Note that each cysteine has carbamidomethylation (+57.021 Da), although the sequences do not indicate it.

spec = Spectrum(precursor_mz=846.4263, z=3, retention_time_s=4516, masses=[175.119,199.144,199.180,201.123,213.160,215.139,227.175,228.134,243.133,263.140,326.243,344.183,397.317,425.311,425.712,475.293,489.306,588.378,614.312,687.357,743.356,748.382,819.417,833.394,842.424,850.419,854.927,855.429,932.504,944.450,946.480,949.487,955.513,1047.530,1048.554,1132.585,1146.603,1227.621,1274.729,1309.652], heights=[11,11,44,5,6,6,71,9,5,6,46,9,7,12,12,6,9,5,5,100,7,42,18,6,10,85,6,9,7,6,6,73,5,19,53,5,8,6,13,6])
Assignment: VQETGDIVISN(+0.98)AYVDLAPTSGTSAK
Estimated probability: 45%
Not ruled out: VQETGDIVISNAYVDLAPTSGTSAK selected as M+1 (prob. 40%)
Protein match: Peroxisomal multifunctional enzyme type 2 (HSD17B4, P51659) | Protein positions: 590-614 | Species: Homo sapiens | Measured neutral mass: 2536.257 Da
Peak annotations, assuming the first:
y(2)-NH3 201.123
b(2) 228.134
b(7) 743.356
y(8) 748.382
y(9) 819.417
b(8) 842.424
y(10) 932.504
b(9) 955.513
y(11) 1047.530
y(12) 1146.603
y(13) 1309.652

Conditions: This sample is of Homo sapiens origin. Conditions of this sample: material: lung tissue; clinical group: lung adenocarcinoma tumor; method: nanoLC-MS/MS, Q Exactive Plus, data-dependent, label-free. Digestion was done with trypsin. Fragmented using HCD.